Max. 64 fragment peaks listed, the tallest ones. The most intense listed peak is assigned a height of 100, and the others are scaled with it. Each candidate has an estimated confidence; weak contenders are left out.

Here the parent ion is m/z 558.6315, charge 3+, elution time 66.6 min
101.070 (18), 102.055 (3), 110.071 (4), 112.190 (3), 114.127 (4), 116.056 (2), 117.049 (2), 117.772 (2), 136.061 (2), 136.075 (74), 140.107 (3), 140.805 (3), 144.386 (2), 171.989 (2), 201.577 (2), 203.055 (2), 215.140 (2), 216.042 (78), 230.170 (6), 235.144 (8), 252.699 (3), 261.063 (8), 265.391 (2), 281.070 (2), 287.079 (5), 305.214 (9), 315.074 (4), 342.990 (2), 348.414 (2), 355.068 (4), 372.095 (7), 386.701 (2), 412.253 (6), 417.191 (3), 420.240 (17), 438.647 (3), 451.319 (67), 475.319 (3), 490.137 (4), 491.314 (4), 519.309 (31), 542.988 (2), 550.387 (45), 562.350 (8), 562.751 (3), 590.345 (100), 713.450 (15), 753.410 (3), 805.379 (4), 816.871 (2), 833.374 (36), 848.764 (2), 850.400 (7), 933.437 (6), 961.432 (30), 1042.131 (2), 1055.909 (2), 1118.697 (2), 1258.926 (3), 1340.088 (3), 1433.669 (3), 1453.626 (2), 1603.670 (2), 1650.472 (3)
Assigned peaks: 101.070: imm(Q); 136.075: imm(Y); 216.042: imm(Y(ph)); 287.079: int AY[Phospho]-CO; 305.214: cleaved tag; 315.074: int AY[Phospho]; 372.095: int Y[Phospho]Q; 420.240: b1; 451.319: y1; 491.314: a2; 519.309: b2; 550.387: y2; 562.350: a3; 590.345: b3; 713.450: y3; 805.379: a4; 833.374: b4; 933.437: a5; 961.432: b5
First choice: [TMTpro]-DVAY[Phospho]QYVK[TMTpro]
Confidence: 0.99
Modified residues: a TMTpro tag on the N-terminus, phosphorylation on Y4 and a TMTpro tag on K8
Elemental formula: C62[13C]14H119N12[15N]4O23P
Calculated mass: 1672.8723 Da
Matched intensity: 80%
Bonds covered: 7 of 7
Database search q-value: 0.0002
Species: Homo sapiens
Observed mass: 1672.873 Da
Order taken from the database: none

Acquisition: The material is from Homo sapiens. Recorded for this sample: strain: SU.86.86; material: pancreatic cancer cells. The proteins underwent trypsin digestion. Instrument and fragmentation method: Orbitrap Exploris 480, HCD.